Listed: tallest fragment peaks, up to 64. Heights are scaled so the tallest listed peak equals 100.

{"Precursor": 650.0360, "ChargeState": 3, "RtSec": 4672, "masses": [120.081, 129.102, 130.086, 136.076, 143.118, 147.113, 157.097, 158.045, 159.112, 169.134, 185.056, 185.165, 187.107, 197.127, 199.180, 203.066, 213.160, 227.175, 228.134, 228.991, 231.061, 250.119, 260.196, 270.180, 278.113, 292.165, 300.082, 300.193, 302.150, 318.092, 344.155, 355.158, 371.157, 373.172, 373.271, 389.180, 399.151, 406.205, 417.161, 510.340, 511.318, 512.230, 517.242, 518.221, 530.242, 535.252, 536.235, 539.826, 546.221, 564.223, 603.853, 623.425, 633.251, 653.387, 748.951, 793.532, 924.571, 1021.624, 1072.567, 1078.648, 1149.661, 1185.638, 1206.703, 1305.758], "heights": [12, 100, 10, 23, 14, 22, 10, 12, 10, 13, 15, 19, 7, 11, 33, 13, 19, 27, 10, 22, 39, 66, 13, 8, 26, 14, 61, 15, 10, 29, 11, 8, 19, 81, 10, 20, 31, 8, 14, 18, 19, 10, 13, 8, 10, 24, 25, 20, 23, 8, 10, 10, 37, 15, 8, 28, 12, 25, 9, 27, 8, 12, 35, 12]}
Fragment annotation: {"y1 +K": 147.113, "y2 +L": 260.196, "y4 +HL": 510.340, "y5 +L": 623.425, "y7 +GL": 793.532, "y8 +M": 924.571, "y9 +P": 1021.624, "y9^2": 511.318, "y10 +G": 1078.648, "y10^2": 539.826, "y12 +GA": 1206.703, "y12^2": 603.853, "y13 +V": 1305.758, "y13^2": 653.387, "b2 +DD": 231.061, "b3 +S": 318.092, "b4 +V": 417.161, "b5 +L": 530.242, "y1-18": 129.102, "y1-17": 130.086, "b3-18": 300.082, "b4-18": 399.151, "b5-18": 512.230, "a2": 203.066, "int(VGA)": 228.134, "int(IVG)": 270.180, "int(SVL)": 300.193}
Peptide candidates:
- DDSVLIVGAGPMGLLHLLK (near certain, 99%)
Modified residues: none | Molecular formula: C88H150N22O25S | Backbone bonds with an ion: 14 of 18 | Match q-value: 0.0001 | Neutral mass: 1947.086 Da | Residues the ladder does not order: G8-A9, G13-L14, H16-L17

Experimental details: Conditions of this sample: organism: Metallosphaera javensis; material: whole cells; treatment: none (host monoculture). Peptides were generated by digestion with trypsin. Acquisition: HCD on Orbitrap Exploris 480.